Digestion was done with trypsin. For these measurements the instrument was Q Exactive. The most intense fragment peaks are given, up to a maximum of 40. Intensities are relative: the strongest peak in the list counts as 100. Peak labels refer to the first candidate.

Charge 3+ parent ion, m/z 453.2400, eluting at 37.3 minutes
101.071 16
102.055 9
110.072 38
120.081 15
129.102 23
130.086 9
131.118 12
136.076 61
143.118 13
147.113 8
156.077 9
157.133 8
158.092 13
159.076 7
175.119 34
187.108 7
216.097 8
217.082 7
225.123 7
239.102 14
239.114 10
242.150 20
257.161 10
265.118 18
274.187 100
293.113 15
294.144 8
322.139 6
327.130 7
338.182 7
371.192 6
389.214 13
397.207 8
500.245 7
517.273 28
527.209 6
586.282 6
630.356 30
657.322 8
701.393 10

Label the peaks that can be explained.
y1 +R 175.119 | y2 +V 274.187 | y3 +D 389.214 | y4 +Q 517.273 | y5 +L 630.356 | y6 +A 701.393 | b2 +LQ 242.150 | b3 +E 371.192 | b5 +TN 586.282 | b6 +A 657.322 | y1-NH3 158.092 | y2-NH3 257.161 | y4-NH3 500.245 | b2-NH3 225.123 | int TN 216.097 | imm. Q 101.071 | imm. E 102.055

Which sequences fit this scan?
LQETNAALQDVR
Certainty: 0.99

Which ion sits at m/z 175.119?
m/z 175.119 corresponds to y1, i.e. the last residue (R), charge 1+.